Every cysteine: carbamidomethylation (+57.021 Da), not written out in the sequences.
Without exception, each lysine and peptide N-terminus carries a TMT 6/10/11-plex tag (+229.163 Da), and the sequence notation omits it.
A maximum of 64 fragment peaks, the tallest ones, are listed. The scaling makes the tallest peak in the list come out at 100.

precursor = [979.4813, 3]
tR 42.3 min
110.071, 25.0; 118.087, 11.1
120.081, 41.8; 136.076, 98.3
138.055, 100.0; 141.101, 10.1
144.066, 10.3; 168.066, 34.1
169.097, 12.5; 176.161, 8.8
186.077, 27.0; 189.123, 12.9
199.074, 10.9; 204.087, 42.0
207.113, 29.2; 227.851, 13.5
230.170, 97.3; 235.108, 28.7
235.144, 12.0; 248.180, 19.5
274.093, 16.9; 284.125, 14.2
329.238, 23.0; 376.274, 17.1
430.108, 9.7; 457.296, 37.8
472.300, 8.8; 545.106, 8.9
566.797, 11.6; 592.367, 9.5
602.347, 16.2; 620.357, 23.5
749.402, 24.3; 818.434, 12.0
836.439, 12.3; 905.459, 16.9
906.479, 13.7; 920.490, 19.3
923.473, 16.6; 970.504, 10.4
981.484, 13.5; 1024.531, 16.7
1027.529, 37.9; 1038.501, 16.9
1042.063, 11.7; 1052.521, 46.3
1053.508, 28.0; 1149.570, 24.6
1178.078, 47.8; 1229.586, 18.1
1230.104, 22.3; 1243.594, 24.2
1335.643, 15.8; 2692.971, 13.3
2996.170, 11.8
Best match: VQYESSEPADFKVDEDGMVYAV
Posterior probability: 99%
Formula: C125[13C]8H200N26[15N]2O44S
Theoretical neutral mass: 2935.4203 Da
Protein's organism: Homo sapiens
Neutral mass: 2935.422 Da
Assigned peaks: [(118.087, "y1"), (120.081, "imm F"), (136.076, "imm Y"), (141.101, "int(PA-CO)"), (169.097, "int(PA)"), (189.123, "y2"), (207.113, "int(YA-CO)"), (230.170, "tag ion"), (235.108, "int(YA)"), (284.125, "int(PAD)"), (329.238, "b1"), (457.296, "b2"), (592.367, "a3"), (602.347, "b3-H2O"), (620.357, "b3"), (749.402, "b4"), (818.434, "b5-H2O"), (836.439, "b5"), (905.459, "b6-H2O"), (920.490, "b12^2"), (923.473, "b6"), (1027.529, "b14^2"), (1052.521, "b7"), (1149.570, "b8"), (1178.078, "b17^2"), (1243.594, "b18^2"), (1335.643, "b10")]

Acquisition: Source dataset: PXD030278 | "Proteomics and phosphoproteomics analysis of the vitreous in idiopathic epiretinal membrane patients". The sample under study is from Homo sapiens. Recorded for this sample: material: vitreous humor. The proteins were cleaved with trypsin. How were the spectra acquired? On Orbitrap Exploris 480, using HCD.